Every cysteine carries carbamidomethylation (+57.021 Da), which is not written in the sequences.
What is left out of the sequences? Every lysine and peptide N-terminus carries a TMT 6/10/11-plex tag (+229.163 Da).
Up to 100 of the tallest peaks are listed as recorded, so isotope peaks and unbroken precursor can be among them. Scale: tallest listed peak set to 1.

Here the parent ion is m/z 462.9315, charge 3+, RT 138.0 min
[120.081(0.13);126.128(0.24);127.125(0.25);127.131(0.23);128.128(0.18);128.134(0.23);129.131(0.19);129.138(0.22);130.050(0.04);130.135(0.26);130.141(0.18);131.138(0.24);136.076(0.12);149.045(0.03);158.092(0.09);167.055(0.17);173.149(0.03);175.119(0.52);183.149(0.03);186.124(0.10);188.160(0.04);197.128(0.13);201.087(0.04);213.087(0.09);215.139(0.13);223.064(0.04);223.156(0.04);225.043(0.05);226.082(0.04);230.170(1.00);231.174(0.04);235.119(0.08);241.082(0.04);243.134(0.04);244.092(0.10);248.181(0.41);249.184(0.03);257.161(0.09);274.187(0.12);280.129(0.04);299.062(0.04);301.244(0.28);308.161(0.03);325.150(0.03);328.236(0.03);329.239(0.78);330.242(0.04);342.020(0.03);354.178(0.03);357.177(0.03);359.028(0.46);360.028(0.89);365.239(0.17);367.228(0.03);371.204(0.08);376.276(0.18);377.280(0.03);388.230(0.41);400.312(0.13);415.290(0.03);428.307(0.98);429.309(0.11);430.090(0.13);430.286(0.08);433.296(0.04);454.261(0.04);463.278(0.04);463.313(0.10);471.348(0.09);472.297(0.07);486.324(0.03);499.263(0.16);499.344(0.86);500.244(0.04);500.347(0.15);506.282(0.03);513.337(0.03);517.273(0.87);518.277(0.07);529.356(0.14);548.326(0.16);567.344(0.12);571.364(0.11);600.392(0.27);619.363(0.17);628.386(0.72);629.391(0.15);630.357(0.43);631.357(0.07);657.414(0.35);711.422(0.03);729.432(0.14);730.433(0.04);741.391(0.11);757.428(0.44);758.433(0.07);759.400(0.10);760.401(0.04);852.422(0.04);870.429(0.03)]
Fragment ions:
y1 +R 175.119
y2 +V 274.187
y3 +N 388.230
y4 +E 517.273
y5 +L 630.357
y6 +E 759.400
b1 +V 329.239
b2 +V 428.307
b3 +A 499.344
b4 +E 628.386
b5 +E 757.428
y1-NH3 158.092
y2-NH3 257.161
y3-NH3 371.204
y4-H2O 499.263
y4-NH3 500.244
y6-H2O 741.391
y7-H2O 870.429
a1 301.244
a2 400.312
a3 471.348
a4 600.392
a5 729.432
int. AE 201.087
int. EL-CO 215.139
int. EN-H2O 226.082
int. EL 243.134
int. EN 244.092
int. LEN 357.177
cleaved tag 230.170
reporter ion 126.128
reporter ion 127.125
reporter ion 127.131
reporter ion 128.128
reporter ion 128.134
reporter ion 129.131
reporter ion 129.138
reporter ion 130.135
reporter ion 130.141
reporter ion 131.138
cleaved tag iso1 231.174
b1 iso1 330.242
b2 iso1 429.309
b3 iso1 500.347
y4 iso1 518.277
b4 iso1 629.391
y5 iso1 631.357
a5 iso1 730.433
b5 iso1 758.433
y6 iso1 760.401
Likeliest peptide: VVAEELENVR, near certain
PTMs: only the fixed ones
Elemental formula: C57[13C]4H104N15[15N]O20
Theoretical neutral mass: 1385.7717 Da
Share of listed intensity explained: 69%
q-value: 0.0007
Protein match: F-box only protein 22 (FBXO22, Q8NEZ5)
Neutral mass: 1385.773 Da

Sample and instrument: Species sampled: Homo sapiens. Conditions of this sample: material: lung tissue; clinical group: never-smoker lung adenocarcinoma without EGFR or ALK alteration; extract: tryptic peptides, high-pH reversed-phase fraction, global proteome; fraction: 20. The sample was digested using trypsin. Acquisition details: instrument Q Exactive, fragmentation HCD.